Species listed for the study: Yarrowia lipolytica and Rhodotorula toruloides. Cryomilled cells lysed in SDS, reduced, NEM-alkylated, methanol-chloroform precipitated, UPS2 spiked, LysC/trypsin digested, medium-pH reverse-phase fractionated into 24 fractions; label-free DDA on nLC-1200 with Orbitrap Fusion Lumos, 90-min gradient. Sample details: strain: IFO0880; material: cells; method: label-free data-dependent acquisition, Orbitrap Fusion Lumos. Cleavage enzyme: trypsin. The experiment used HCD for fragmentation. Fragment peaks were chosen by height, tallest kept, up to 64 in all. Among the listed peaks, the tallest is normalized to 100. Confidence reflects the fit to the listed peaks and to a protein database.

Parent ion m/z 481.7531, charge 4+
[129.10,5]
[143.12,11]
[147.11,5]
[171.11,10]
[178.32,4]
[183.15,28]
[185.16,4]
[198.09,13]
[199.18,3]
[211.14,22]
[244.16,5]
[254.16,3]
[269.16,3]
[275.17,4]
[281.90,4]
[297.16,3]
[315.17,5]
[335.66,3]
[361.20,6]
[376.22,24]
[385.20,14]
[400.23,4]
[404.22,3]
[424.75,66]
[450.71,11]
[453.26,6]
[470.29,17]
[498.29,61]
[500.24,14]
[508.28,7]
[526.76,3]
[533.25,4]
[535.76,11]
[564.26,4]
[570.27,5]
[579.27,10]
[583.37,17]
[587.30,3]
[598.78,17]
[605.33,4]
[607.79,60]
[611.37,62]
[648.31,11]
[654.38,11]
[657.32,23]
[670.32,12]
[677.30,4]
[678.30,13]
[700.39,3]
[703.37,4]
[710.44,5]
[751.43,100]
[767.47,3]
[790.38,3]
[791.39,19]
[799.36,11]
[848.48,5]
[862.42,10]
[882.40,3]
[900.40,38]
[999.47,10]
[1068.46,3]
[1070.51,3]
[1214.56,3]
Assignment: RPMIIVGSAVTEHEEGAK, 99%
PTMs: none
Calculated mass: 1922.9884 Da
Matched intensity: 55%
Bond coverage: 14 of 17
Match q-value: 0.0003
Residues whose order the peaks leave open: R1-P2, H13-E14, G16-A17
Peak identities: y1-H2O (129.10); internal AV-CO (143.12); y1 (147.11); internal AV (171.11); b2 (254.16); y3 (275.17); internal VGSA (315.17); y6++ (335.66); b3 (385.20); y4 (404.22); y8++ (450.71); a4 (470.29); b4 (498.29); y9++ (500.24); y10-H2O++ (526.76); y10++ (535.76); y11-H2O++ (570.27); y11++ (579.27); a5 (583.37); y12-H2O++ (598.78); y12++ (607.79); b5 (611.37); y13-H2O++ (648.31); y13++ (657.32); y6 (670.32); b6 (710.44); b7 (767.47); y7 (799.36); y8-H2O (882.40); y8 (900.40); y9 (999.47); y10 (1070.51); y12 (1214.56)